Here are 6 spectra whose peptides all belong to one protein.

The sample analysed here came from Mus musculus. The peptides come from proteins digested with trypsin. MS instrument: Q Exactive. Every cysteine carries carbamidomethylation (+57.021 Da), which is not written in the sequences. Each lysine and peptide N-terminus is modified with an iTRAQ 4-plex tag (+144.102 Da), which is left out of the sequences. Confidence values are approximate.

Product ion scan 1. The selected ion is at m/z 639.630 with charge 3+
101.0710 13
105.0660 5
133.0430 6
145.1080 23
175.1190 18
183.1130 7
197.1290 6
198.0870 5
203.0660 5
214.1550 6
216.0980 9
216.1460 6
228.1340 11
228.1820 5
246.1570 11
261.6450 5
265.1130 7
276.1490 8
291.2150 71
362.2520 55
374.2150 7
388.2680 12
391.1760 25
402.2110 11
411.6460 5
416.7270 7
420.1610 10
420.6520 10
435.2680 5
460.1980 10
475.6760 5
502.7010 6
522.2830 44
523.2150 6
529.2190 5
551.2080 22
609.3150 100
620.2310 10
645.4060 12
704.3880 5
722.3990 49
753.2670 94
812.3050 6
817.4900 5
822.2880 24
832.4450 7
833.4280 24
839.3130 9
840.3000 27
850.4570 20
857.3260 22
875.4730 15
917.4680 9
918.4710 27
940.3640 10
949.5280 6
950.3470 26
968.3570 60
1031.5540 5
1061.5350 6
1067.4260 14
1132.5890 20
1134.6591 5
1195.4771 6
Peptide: MDCSDSQVQLSCAK - very strong, 99%
Fragment annotation: 291.22 (y1) | 362.25 (y2) | 522.28 (y3) | 261.65 (y3^2+) | 609.32 (y4) | 722.40 (y5) | 850.46 (y6) | 949.53 (y7) | 276.15 (b1) | 391.18 (b2) | 551.21 (b3) | 753.27 (b5) | 840.30 (b6) | 968.36 (b7) | 1067.43 (b8) | 1195.48 (b9) | 704.39 (y5-H2O) | 832.45 (y6-H2O) | 833.43 (y6-NH3) | 416.73 (y6-H2O^2+) | 620.23 (b4-H2O) | 822.29 (b6-H2O) | 950.35 (b7-H2O) | 523.22 (a3) | 812.31 (a6) | 940.36 (a7) | 198.09 (internal-SQ-H2O) | 203.07 (internal-SD) | 216.10 (internal-SQ) | 228.13 (internal-QV) | 101.07 (imm Q) | 133.04 (imm C(cam)) | 145.11 (cleaved tag)

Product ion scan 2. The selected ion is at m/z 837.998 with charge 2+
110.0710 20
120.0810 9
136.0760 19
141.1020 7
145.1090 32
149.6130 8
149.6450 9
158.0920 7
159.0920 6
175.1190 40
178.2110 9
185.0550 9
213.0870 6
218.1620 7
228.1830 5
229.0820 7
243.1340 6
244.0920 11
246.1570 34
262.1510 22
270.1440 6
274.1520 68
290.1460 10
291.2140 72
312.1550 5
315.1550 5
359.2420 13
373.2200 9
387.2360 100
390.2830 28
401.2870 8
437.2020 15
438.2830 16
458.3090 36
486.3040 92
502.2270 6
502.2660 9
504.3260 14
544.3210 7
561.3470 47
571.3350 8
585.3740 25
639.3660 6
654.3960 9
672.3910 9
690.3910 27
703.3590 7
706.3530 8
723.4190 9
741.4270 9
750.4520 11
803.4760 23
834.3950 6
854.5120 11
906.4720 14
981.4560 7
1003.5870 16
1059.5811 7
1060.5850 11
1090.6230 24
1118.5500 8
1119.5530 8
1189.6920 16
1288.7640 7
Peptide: ELVVSSIIEGNVK - very strong, 99%
Fragment annotation: 291.21 (y1) | 390.28 (y2) | 504.33 (y3) | 561.35 (y4) | 690.39 (y5) | 803.48 (y6) | 1003.59 (y8) | 1090.62 (y9) | 1189.69 (y10) | 1288.76 (y11) | 274.15 (b1) | 387.24 (b2) | 486.30 (b3) | 585.37 (b4) | 544.32 (y4-NH3) | 654.40 (b5-H2O) | 741.43 (b6-H2O) | 854.51 (b7-H2O) | 246.16 (a1) | 359.24 (a2) | 458.31 (a3) | 243.13 (internal-IE) | 145.11 (cleaved tag)

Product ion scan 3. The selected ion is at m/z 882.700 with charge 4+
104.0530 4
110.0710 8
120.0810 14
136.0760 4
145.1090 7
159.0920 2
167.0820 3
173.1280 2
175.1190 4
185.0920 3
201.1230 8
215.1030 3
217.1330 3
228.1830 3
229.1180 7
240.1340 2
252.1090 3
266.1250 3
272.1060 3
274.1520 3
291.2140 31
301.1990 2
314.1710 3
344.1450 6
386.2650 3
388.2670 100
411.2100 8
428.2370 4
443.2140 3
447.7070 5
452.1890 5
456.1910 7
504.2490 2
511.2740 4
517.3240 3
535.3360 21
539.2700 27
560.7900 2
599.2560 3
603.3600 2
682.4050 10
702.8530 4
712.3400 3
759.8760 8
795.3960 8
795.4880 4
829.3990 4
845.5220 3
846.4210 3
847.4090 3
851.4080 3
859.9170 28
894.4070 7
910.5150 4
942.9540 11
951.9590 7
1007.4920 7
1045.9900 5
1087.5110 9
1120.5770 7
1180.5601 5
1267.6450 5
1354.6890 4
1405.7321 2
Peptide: EHQPEEILFHNAEPSMGTVVDLDLFFPK - very strong, 99%
Fragment annotation: 291.21 (y1) | 388.27 (y2) | 535.34 (y3) | 682.41 (y4) | 795.49 (y5) | 910.52 (y6) | 274.15 (b1) | 411.21 (b2) | 539.27 (b3) | 894.41 (b6) | 447.71 (b6^2+) | 1007.49 (b7) | 504.25 (b7^2+) | 1120.58 (b8) | 560.79 (b8^2+) | 1267.65 (b9) | 702.85 (b10^2+) | 759.88 (b11^2+) | 795.40 (b12^2+) | 859.92 (b13^2+) | 951.96 (b15^2+) | 1045.99 (b17^2+) | 517.32 (y3-H2O) | 851.41 (b13-NH3^2+) | 942.95 (b15-H2O^2+) | 1087.51 (b18-H2O^2+) | 511.27 (a3) | 167.08 (internal-PS-H2O) | 173.13 (internal-TV-CO) | 185.09 (internal-PS) | 201.12 (internal-TV) | 215.10 (internal-VD) | 229.12 (internal-DL) | 252.11 (internal-HN) | 266.13 (internal-HQ) | 314.17 (internal-VVD) | 344.15 (internal-DLD) | 443.21 (internal-VDLD) | 452.19 (internal-HNAE) | 104.05 (imm M) | 110.07 (imm H) | 120.08 (imm F) | 145.11 (cleaved tag)

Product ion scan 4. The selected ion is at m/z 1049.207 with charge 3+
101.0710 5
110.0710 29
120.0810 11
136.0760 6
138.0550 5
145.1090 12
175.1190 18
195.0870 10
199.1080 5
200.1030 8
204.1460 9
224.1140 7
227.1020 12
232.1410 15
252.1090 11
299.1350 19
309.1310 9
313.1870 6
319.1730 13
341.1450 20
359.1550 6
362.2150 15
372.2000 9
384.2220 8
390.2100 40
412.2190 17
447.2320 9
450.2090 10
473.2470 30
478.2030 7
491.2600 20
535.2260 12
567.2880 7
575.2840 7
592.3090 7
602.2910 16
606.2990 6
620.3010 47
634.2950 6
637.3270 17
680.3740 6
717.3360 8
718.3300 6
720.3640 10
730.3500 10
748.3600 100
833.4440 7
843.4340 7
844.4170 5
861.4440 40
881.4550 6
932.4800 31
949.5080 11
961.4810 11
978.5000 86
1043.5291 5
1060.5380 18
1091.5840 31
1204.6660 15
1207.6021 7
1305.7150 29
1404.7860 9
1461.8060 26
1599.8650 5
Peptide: SSATEQLAQFPENHGVTILPSNLYQTR - very strong, 99%
Fragment annotation: 175.12 (y1) | 567.29 (y4) | 680.37 (y5) | 881.46 (y7) | 978.50 (y8) | 1091.58 (y9) | 1204.67 (y10) | 1305.72 (y11) | 1404.79 (y12) | 1461.81 (y13) | 232.14 (b1) | 319.17 (b2) | 390.21 (b3) | 491.26 (b4) | 620.30 (b5) | 748.36 (b6) | 861.44 (b7) | 932.48 (b8) | 1060.54 (b9) | 1207.60 (b10) | 961.48 (y8-NH3) | 372.20 (b3-H2O) | 473.25 (b4-H2O) | 602.29 (b5-H2O) | 730.35 (b6-H2O) | 843.43 (b7-H2O) | 844.42 (b7-NH3) | 204.15 (a1) | 362.22 (a3) | 592.31 (a5) | 720.36 (a6) | 833.44 (a7) | 195.09 (internal-HG) | 199.11 (internal-PE-CO) | 200.10 (internal-AQ) | 224.11 (internal-NH-CO) | 227.10 (internal-PE) | 252.11 (internal-NH) | 299.14 (internal-PSN) | 309.13 (internal-NHG) | 313.19 (internal-QLA) | 341.15 (internal-PEN) | 359.16 (internal-TEQ) | 412.22 (internal-LPSN) | 478.20 (internal-PENH) | 535.23 (internal-PENHG) | 575.28 (internal-PSNLY) | 634.30 (internal-PENHGV) | 101.07 (imm Q) | 110.07 (imm H) | 120.08 (imm F) | 136.08 (imm Y) | 145.11 (cleaved tag)

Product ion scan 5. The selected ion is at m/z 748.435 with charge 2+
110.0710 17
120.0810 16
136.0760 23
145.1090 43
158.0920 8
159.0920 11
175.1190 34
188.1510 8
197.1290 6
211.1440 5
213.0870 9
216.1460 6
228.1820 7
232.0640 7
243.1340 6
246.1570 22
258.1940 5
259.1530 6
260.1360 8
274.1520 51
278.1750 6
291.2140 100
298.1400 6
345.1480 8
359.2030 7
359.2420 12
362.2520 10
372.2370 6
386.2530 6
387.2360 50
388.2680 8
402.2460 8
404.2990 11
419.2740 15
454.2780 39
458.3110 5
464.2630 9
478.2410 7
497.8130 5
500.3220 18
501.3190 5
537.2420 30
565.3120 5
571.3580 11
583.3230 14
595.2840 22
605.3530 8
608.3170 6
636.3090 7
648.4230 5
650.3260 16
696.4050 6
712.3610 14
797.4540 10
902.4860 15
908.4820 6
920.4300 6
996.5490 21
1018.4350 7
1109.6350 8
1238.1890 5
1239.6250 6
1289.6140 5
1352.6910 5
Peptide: EIIAQTLEYK - very strong, 99%
Fragment annotation: 291.21 (y1) | 454.28 (y2) | 583.32 (y3) | 696.41 (y4) | 797.45 (y5) | 996.55 (y7) | 1109.64 (y8) | 274.15 (b1) | 387.24 (b2) | 500.32 (b3) | 571.36 (b4) | 565.31 (y3-H2O) | 908.48 (y6-NH3) | 246.16 (a1) | 359.24 (a2) | 243.13 (internal-LE) | 136.08 (imm Y) | 145.11 (cleaved tag)

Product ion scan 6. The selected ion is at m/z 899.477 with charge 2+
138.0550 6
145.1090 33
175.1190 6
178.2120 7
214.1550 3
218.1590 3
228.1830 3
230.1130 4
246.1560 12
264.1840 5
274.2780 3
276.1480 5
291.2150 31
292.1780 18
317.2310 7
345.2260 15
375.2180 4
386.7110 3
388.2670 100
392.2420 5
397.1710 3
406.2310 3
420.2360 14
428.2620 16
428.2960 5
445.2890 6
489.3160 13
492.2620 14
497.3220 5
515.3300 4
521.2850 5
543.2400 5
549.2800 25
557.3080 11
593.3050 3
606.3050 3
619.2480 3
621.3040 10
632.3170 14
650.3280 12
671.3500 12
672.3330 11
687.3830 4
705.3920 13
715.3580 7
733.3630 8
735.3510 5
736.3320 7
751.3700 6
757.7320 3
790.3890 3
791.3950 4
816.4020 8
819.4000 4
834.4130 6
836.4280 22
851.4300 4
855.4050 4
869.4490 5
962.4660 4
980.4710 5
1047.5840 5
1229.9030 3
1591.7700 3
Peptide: FQETTTQISETPK - very strong, 99%
Fragment annotation: 291.22 (y1) | 388.27 (y2) | 489.32 (y3) | 705.39 (y5) | 1047.58 (y8) | 292.18 (b1) | 420.24 (b2) | 549.28 (b3) | 650.33 (b4) | 751.37 (b5) | 980.47 (b7) | 687.38 (y5-H2O) | 632.32 (b4-H2O) | 733.36 (b5-H2O) | 834.41 (b6-H2O) | 962.47 (b7-H2O) | 264.18 (a1) | 392.24 (a2) | 521.29 (a3) | 230.11 (internal-TQ) | 145.11 (cleaved tag)

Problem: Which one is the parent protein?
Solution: Leucine rich repeat containing 37 (Lrrc37, A2A9H6).